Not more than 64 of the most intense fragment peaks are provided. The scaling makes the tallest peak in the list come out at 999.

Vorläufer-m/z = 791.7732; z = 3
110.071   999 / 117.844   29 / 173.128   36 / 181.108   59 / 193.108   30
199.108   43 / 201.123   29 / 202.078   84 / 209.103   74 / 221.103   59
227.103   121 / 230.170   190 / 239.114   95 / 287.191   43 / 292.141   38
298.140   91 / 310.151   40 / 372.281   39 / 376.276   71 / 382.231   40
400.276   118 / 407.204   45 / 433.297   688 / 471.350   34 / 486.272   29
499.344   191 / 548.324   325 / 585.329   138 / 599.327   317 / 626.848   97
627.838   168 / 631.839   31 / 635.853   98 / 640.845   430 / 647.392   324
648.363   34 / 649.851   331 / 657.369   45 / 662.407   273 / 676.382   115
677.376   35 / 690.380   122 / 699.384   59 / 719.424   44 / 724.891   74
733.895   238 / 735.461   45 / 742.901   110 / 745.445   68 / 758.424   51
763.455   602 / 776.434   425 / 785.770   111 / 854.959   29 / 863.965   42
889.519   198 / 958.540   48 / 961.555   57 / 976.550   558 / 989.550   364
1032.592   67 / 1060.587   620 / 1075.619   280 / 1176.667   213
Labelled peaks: y1 376.28 | y2 433.30 | y3 548.32 | y4 647.39 | y5 776.43 | y6 889.52 | y7 976.55 | y8 1075.62 | y9 1176.67 | y10²⁺ 657.37 | b1 287.19 | b2 400.28 | b3 499.34 | b4 662.41 | b5 763.46 | b7 989.55 | b8 1060.59 | b9²⁺ 599.33 | b10²⁺ 649.85 | b11²⁺ 699.38 | b12²⁺ 742.90 | b14²⁺ 863.97 | y5-H2O 758.42 | y7-H2O 958.54 | y10-H2O²⁺ 648.36 | b5-H2O 745.45 | b10-H2O²⁺ 640.85 | b11-H2O²⁺ 690.38 | b12-H2O²⁺ 733.90 | b14-H2O²⁺ 854.96 | a2 372.28 | a3 471.35 | a5 735.46 | a7 961.56 | a8 1032.59 | precursor-H2O³⁺ 785.77 | int TV-CO 173.13 | int AH-CO 181.11 | int TP 199.11 | int TV 201.12 | int AH 209.10 | int HT-H2O 221.10 | int PE 227.10 | int HT 239.11 | int AHT-H2O 292.14 | int PEA 298.14 | int AHT 310.15 | imm. H 110.07 | tag ion 230.17
Top candidate: (+229.16)-GLVYTPEAHTVSIEVDGK(+229.16) (secure)
Modified residues: a TMT 6/10/11-plex tag on the N-terminus and a TMT 6/10/11-plex tag on K18 | Formula: C101[13C]8H175N23[15N]2O33 | Calculated mass: 2372.2993 Da | Bond coverage: 16 of 17 | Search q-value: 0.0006 | Protein: Large ribosomal subunit protein bL25 (rplY, A0A1Z3W7D0) | Protein positions: 50-67 | Order not shown by the fragments: P6-E7

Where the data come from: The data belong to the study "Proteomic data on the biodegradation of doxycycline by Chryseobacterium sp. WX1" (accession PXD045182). Sample organism: Chryseobacterium sp. P567. Conditions of this sample: strain: WX1; material: cells; time: 24 h; medium: doxycycline degradation medium. Peptides were generated by digestion with trypsin. The instrument in this experiment was Orbitrap Exploris 480; ions were fragmented by HCD.